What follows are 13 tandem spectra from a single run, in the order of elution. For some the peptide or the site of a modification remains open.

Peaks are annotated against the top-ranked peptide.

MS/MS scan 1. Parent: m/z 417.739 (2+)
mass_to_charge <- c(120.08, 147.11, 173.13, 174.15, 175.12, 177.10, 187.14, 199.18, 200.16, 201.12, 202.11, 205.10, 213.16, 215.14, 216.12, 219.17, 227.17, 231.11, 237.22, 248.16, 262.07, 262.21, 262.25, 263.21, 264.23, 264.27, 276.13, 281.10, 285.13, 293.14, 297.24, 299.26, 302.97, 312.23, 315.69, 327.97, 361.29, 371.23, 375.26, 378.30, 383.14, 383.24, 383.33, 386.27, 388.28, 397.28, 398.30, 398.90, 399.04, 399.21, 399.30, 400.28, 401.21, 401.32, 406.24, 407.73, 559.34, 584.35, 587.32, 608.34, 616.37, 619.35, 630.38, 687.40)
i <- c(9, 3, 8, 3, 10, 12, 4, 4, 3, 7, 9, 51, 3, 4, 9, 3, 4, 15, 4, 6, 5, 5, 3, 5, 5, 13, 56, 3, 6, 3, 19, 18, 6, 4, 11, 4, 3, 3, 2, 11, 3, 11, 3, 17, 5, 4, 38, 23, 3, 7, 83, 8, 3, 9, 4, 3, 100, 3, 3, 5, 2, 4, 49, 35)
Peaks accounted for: 559.34 -> y5, 276.13 -> b3, 205.10 -> b2, 630.38 -> y6, 687.40 -> y7, 177.10 -> a2, 315.69 -> y6++, 120.08 -> F immonium, 248.16 -> y2, 187.14 -> TI-CO internal, 215.14 -> TI internal, 587.32 -> b6, 147.11 -> y1
Rank 1: FGAPTITK
Estimated probability: 95%
Cleavages seen: 5 of 7

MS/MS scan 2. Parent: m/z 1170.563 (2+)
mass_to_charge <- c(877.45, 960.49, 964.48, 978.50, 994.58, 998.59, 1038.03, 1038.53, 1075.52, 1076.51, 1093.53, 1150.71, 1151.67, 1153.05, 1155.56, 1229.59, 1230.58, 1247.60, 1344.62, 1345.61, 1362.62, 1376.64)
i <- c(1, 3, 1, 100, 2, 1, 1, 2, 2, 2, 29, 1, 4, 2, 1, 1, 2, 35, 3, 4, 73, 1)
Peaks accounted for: 978.50 -> y9, 1362.62 -> b13, 1247.60 -> b12, 1093.53 -> y10, 1345.61 -> b13-NH3, 960.49 -> y9-H2O, 1344.62 -> b13-H2O, 1075.52 -> y10-H2O, 1230.58 -> b12-NH3, 1376.64 -> y13, 964.48 -> b9, 877.45 -> b8, 1229.59 -> b12-H2O
Rank 1: LSSGYRVNSPADDPAGYSISQR
Estimated probability: 60%

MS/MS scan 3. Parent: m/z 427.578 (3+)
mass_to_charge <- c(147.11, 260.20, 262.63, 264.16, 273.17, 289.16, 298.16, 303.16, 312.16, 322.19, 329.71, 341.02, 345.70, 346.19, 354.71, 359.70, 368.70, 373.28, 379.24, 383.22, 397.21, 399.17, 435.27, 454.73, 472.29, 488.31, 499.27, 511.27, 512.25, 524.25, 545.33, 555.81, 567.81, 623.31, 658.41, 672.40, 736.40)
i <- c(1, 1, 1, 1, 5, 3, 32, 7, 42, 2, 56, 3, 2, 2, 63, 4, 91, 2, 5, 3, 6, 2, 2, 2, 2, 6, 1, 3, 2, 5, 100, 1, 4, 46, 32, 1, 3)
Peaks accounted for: 545.33 -> y5, 368.70 -> b7++, 329.71 -> y6++, 623.31 -> b6, 312.16 -> b6++, 658.41 -> y6, 303.16 -> b6-H2O++, 488.31 -> y4, 397.21 -> b8++, 379.24 -> y7++, 273.17 -> y5++, 524.25 -> b5, 359.70 -> b7-H2O++, 567.81 -> b11++, 736.40 -> b7, 511.27 -> b10++, 373.28 -> y3, 454.73 -> b9++, 260.20 -> y2, 147.11 -> y1, 555.81 -> y10++, 262.63 -> b5++, 264.16 -> y5-H2O++
Rank 1: GIHSEVIGDLIK
Estimated probability: 99%
Cleavages seen: 8 of 11

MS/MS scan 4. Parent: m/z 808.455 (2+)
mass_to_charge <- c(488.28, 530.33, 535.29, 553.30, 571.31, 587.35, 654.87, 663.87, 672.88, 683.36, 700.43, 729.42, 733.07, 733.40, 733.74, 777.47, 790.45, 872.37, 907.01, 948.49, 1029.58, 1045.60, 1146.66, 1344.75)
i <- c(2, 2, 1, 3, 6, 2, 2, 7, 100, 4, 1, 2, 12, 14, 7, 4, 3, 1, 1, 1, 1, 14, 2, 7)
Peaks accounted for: 672.88 -> y13++, 1045.60 -> y10, 1344.75 -> y13, 663.87 -> y13-H2O++, 571.31 -> b6, 553.30 -> b6-H2O, 729.42 -> y14++, 488.28 -> y5, 1146.66 -> y11, 587.35 -> y6, 700.43 -> y7
Rank 1: TGIPTTPTFIVGGQVK
Estimated probability: 90%
Cleavages seen: 7 of 15

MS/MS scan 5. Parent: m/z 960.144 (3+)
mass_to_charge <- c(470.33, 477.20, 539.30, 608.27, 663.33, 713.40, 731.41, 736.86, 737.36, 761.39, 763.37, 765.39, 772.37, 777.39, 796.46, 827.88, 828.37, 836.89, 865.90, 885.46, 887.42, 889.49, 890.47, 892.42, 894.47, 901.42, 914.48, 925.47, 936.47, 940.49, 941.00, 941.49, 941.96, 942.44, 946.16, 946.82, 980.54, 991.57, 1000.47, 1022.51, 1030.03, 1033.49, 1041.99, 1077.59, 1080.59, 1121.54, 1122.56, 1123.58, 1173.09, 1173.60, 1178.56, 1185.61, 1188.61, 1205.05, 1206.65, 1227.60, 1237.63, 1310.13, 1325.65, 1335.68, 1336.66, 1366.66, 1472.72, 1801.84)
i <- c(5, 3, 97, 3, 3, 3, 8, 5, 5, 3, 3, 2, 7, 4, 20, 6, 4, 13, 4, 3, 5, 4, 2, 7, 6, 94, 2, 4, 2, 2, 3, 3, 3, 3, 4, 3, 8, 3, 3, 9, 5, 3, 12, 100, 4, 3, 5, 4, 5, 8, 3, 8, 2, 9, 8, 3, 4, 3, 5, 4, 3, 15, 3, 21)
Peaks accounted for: 1077.59 -> y10, 539.30 -> y10++, 901.42 -> b18++, 1801.84 -> b18, 796.46 -> y7, 1366.66 -> b27++, 836.89 -> b17++, 1041.99 -> b21++, 1205.05 -> b24++, 1206.65 -> y11, 980.54 -> y9, 892.42 -> b18-H2O++, 772.37 -> b16++, 1325.65 -> b14, 737.36 -> b15++ isotope, 470.33 -> y4, 736.86 -> b15++, 1335.68 -> y12, 777.39 -> y14++, 1472.72 -> b15, 663.33 -> b14++, 763.37 -> b16-H2O++, 477.20 -> FAEE internal, 608.27 -> PPSPDN internal, 1310.13 -> b26++, 936.47 -> y27+++, 1188.61 -> y11-H2O, 765.39 -> b8
Rank 1: ALESGHVAGAAFDVFAEEPPSPDNPLLK
Estimated probability: 90%
Cleavages seen: 12 of 27

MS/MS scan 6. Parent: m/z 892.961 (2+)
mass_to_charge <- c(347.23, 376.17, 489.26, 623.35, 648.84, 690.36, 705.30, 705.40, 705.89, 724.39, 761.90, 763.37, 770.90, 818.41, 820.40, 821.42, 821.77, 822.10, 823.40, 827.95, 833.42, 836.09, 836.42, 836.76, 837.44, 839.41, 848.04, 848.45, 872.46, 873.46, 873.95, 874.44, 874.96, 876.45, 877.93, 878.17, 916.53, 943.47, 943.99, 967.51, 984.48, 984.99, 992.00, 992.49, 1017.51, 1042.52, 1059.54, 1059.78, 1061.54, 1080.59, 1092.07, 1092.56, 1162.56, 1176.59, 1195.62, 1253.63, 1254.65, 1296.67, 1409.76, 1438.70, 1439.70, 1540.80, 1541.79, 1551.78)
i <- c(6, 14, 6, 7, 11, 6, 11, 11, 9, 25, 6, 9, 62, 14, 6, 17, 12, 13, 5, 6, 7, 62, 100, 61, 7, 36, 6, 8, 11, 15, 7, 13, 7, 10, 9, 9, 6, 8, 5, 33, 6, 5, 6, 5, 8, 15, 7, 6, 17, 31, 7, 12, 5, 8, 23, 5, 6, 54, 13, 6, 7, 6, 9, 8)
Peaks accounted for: 770.90 -> y13++, 1296.67 -> y11, 839.41 -> y7, 967.51 -> y8, 1080.59 -> y9, 724.39 -> y6, 1195.62 -> y10, 1061.54 -> b9, 376.17 -> b3, 818.41 -> b7, 1409.76 -> y12, 648.84 -> y11++, 1541.79 -> y13 isotope, 1551.78 -> b13, 623.35 -> y5, 1439.70 -> b12 isotope, 1540.80 -> y13, 1438.70 -> b12, 761.90 -> y13-H2O++, 347.23 -> y3
Rank 1: MIMITDLKDTFELSK
Estimated probability: 99%
Cleavages seen: 11 of 14

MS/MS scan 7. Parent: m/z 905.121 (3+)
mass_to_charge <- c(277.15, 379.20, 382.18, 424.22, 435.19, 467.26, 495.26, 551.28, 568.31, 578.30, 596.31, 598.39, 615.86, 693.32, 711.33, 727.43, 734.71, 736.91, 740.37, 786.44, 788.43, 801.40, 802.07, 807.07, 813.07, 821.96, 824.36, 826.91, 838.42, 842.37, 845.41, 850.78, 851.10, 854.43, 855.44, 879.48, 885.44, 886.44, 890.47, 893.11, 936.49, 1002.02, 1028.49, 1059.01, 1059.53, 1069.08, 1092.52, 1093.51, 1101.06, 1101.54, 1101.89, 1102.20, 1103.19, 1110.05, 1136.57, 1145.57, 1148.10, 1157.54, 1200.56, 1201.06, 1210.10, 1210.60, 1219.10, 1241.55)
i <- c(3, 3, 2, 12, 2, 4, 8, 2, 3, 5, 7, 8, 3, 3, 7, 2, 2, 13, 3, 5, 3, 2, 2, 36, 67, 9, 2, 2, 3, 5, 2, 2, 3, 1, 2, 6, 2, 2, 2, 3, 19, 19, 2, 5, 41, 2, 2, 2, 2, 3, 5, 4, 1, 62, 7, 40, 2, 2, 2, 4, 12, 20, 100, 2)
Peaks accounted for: 1219.10 -> y22++, 813.07 -> y22+++, 1110.05 -> y20++, 1059.53 -> y19++, 1145.57 -> y21++, 1210.60 -> y22-NH3++, 1002.02 -> y18++, 936.49 -> y17++, 736.91 -> y13++, 1210.10 -> y22-H2O++, 424.22 -> b3, 821.96 -> y15++, 598.39 -> y6, 495.26 -> b4, 711.33 -> b6, 1136.57 -> y21-H2O++, 596.31 -> b5, 879.48 -> y16++, 578.30 -> b5-H2O, 786.44 -> y14++, 842.37 -> b7, 467.26 -> a4, 693.32 -> b6-H2O, 615.86 -> y11++, 277.15 -> b2, 568.31 -> a5, 1101.54 -> y20-NH3++, 824.36 -> b7-H2O, 1241.55 -> b11, 435.19 -> FATD internal, 727.43 -> y7
Rank 1: YIFATDMNDAVNQFVEKEPGVVVK
Estimated probability: 99%
Cleavages seen: 13 of 23

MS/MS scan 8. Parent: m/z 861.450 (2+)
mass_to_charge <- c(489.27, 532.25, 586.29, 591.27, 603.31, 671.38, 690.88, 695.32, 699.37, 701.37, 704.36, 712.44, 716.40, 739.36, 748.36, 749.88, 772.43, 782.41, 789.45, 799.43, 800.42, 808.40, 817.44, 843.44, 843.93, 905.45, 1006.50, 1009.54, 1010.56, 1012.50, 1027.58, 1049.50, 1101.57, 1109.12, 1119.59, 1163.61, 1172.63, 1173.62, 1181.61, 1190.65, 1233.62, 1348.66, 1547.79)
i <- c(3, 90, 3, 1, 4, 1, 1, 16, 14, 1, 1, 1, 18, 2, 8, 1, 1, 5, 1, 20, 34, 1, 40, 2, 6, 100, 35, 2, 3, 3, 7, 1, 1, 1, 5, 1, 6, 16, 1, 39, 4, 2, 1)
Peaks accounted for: 905.45 -> y7, 532.25 -> y4, 817.44 -> b7, 1190.65 -> b10, 1006.50 -> y8, 800.42 -> b7-NH3, 799.43 -> b7-H2O, 716.40 -> b6, 695.32 -> y5, 1173.62 -> b10-NH3, 699.37 -> b6-NH3, 748.36 -> y12++, 1027.58 -> b9, 1172.63 -> b10-H2O, 1119.59 -> y9, 603.31 -> b5, 1233.62 -> y10, 489.27 -> b4, 1010.56 -> b9-NH3, 586.29 -> b5-NH3, 1348.66 -> y11, 739.36 -> y12-H2O++, 789.45 -> a7, 1101.57 -> y9-H2O, 1547.79 -> b13, 808.40 -> y6
Rank 1: ILFDNLTPLYPMER
Estimated probability: 99%
Cleavages seen: 10 of 13

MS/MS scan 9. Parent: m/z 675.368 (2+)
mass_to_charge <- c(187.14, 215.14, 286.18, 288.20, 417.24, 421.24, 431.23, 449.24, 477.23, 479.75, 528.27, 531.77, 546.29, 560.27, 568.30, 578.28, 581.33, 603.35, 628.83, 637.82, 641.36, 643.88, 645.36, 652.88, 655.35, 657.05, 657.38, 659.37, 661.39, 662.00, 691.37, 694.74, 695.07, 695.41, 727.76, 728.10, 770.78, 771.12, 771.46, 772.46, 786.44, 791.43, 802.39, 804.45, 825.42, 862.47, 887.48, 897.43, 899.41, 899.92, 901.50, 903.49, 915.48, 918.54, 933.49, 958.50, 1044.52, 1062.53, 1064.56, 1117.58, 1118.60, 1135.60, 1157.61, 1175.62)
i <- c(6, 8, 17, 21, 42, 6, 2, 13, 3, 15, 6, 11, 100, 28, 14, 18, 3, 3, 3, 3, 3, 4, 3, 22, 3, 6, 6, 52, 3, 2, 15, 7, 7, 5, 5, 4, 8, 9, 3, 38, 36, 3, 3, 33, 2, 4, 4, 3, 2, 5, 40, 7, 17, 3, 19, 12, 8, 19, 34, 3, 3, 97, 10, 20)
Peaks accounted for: 546.29 -> y4, 1135.60 -> y9, 659.37 -> y5, 417.24 -> y3, 901.50 -> y7, 772.46 -> y6, 786.44 -> b7-H2O, 1064.56 -> y8, 804.45 -> b7, 560.27 -> b5-H2O, 288.20 -> y2, 1175.62 -> b10, 933.49 -> b8, 1062.53 -> b9, 578.28 -> b5, 915.48 -> b8-H2O, 286.18 -> b3, 691.37 -> b6, 568.30 -> y9++, 449.24 -> b4, 1157.61 -> b10-H2O, 215.14 -> b2, 1044.52 -> b9-H2O, 528.27 -> y4-H2O, 187.14 -> a2, 421.24 -> a4, 641.36 -> y5-H2O, 477.23 -> IAYE internal, 1117.58 -> y9-H2O, 431.23 -> b4-H2O
Rank 1: TIAYEILEELR
Estimated probability: 99%
Cleavages seen: 9 of 10

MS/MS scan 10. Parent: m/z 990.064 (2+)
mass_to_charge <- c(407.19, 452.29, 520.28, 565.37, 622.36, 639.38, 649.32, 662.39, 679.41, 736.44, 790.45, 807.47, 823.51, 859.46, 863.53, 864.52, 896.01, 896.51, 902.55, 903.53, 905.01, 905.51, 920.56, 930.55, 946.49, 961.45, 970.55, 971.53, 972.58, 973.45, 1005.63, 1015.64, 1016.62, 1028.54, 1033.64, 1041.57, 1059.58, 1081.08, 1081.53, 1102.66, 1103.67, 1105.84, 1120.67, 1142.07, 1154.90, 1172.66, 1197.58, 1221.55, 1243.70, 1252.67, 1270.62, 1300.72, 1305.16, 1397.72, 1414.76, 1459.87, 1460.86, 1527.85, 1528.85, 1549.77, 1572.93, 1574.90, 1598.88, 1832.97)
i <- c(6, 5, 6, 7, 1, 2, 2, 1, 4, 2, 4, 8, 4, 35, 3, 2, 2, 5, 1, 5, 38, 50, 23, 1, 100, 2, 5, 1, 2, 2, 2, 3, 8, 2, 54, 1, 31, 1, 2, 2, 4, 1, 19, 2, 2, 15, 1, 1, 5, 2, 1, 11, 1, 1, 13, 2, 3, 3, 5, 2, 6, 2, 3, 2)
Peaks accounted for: 946.49 -> y8, 1033.64 -> b11, 905.51 -> y17++ isotope, 905.01 -> y17++, 859.46 -> y7, 1059.58 -> y9, 920.56 -> b10, 1120.67 -> b12, 1172.66 -> y10, 1414.76 -> y13, 1300.72 -> y12, 807.47 -> b9, 1016.62 -> b11-NH3, 565.37 -> b6, 520.28 -> y4, 1572.93 -> b16, 407.19 -> y3, 1243.70 -> y11, 896.51 -> y17-NH3++, 903.53 -> b10-NH3, 452.29 -> b5, 1528.85 -> y14 isotope, 790.45 -> b9-NH3, 679.41 -> b7, 1527.85 -> y14, 1598.88 -> y15, 1015.64 -> b11-H2O, 1102.66 -> b12-H2O, 649.32 -> y5, 896.01 -> y17-H2O++, 1041.57 -> y9-H2O, 902.55 -> b10-H2O, 662.39 -> b7-NH3, 1397.72 -> y13-NH3
Rank 1: GIPIAINGALLSPLEIMEK
Estimated probability: 99%
Cleavages seen: 13 of 18

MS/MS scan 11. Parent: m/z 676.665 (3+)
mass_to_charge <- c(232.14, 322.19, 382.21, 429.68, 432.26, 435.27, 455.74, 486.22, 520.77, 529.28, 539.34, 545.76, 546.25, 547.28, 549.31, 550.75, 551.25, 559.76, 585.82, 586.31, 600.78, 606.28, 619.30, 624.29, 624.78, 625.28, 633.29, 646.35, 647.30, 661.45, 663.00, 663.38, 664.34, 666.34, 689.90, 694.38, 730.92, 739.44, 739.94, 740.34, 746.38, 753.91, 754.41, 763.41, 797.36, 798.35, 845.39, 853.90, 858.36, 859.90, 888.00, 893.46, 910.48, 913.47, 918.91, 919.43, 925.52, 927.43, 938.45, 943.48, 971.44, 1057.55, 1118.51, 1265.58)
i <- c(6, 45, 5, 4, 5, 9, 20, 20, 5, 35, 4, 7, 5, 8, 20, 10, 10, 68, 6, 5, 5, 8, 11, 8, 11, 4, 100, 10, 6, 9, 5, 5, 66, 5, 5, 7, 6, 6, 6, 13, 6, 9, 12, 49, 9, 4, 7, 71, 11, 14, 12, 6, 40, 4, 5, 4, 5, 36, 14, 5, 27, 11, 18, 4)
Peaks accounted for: 633.29 -> b10++, 853.90 -> b14++, 559.76 -> b9++, 664.34 -> y5, 763.41 -> y6, 322.19 -> y2, 910.48 -> y7, 927.43 -> b15++, 529.28 -> y8++, 971.44 -> b8, 455.74 -> y7++, 486.22 -> b8++, 549.31 -> y4, 1118.51 -> b9, 740.34 -> b12++, 624.78 -> b10-NH3++, 858.36 -> b7, 1057.55 -> y8, 550.75 -> b9-H2O++, 551.25 -> b9-NH3++, 797.36 -> b13++, 435.27 -> y3, 624.29 -> b10-H2O++, 845.39 -> b14-NH3++, 893.46 -> y7-NH3, 746.38 -> y6-NH3, 585.82 -> y9++, 382.21 -> y6++, 918.91 -> b15-NH3++, 520.77 -> y8-NH3++, 429.68 -> b7++, 1265.58 -> b10
Rank 1: DEENRDVLFFVDNIFR
Estimated probability: 99%
Cleavages seen: 9 of 15

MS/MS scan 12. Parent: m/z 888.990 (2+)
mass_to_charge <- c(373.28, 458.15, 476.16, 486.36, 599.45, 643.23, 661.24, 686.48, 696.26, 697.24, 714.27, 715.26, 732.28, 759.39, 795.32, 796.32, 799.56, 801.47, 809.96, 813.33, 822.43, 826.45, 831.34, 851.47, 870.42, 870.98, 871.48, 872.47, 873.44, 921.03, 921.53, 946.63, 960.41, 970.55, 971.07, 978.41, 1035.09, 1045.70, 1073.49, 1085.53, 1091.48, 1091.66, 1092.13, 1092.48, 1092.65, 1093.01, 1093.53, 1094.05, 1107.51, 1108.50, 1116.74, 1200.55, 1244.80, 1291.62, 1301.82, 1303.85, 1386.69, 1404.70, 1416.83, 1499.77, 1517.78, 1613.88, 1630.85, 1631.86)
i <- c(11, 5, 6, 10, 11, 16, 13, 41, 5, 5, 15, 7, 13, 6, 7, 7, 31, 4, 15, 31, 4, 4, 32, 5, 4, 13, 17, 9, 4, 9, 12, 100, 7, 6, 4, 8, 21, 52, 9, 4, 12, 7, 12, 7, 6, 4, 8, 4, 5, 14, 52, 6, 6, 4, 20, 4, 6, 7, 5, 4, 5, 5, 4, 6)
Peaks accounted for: 946.63 -> y8, 1045.70 -> y9, 1116.74 -> y10, 686.48 -> y6, 831.34 -> b9, 799.56 -> y7, 813.33 -> b9-H2O, 1301.82 -> y12, 643.23 -> b7-H2O, 714.27 -> b8-H2O, 809.96 -> y15++, 732.28 -> b8, 661.24 -> b7, 1091.48 -> b11, 373.28 -> y3, 599.45 -> y5, 486.36 -> y4, 1073.49 -> b11-H2O, 978.41 -> b10, 1404.70 -> b14, 715.26 -> b8-NH3, 960.41 -> b10-H2O, 476.16 -> b5, 1244.80 -> y11, 1386.69 -> b14-H2O, 1631.86 -> b16 isotope, 1517.78 -> b15, 851.47 -> y16-H2O++, 1416.83 -> y13, 458.15 -> b5-H2O, 1499.77 -> b15-H2O, 1291.62 -> b13, 1630.85 -> b16
Rank 1: GTSDDGQAVFLSLLLLK
Estimated probability: 99%
Cleavages seen: 14 of 16

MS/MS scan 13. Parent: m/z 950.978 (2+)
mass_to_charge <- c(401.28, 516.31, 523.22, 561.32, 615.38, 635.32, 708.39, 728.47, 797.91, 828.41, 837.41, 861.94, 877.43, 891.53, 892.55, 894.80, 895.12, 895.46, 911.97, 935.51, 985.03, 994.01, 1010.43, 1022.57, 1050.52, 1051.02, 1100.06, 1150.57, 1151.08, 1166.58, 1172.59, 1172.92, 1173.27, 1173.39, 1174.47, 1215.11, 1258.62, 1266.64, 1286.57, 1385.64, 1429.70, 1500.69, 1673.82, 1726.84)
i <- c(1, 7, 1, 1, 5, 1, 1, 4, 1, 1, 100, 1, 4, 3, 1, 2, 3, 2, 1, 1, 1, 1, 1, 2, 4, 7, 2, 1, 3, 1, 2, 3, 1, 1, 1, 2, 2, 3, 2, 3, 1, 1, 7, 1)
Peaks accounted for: 837.41 -> y13++, 1673.82 -> y13, 516.31 -> y4, 615.38 -> y5, 728.47 -> y6, 891.53 -> y7, 1266.64 -> y10, 1385.64 -> b11, 1022.57 -> y8, 1286.57 -> b10, 1429.70 -> y11, 1726.84 -> b14, 635.32 -> b5, 401.28 -> y3, 1010.43 -> b8, 828.41 -> y13-H2O++, 523.22 -> PFYD internal
Rank 1: NIPFYDEMYIVDLIR
Estimated probability: 99%
Cleavages seen: 10 of 14

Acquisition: The study develops a proteomic stable isotope probing method that identifies and quantifies 15N incorporation into thousands of proteins from microbial community samples. It was validated with acid mine drainage biofilm standards of known 15N enrichment and then used to follow 15N flow from established into regrowing biofilms over time. These runs are repeat injections of one dynamic SIP sample at the first time point. The sample: organism: acid mine drainage microbial community; material: biofilm; time: time point 0; setting: laboratory bioreactor, 40 °C, aerobic. Digestion enzyme: trypsin. The instrument in this experiment was LTQ Orbitrap Velos; ions were fragmented by CID.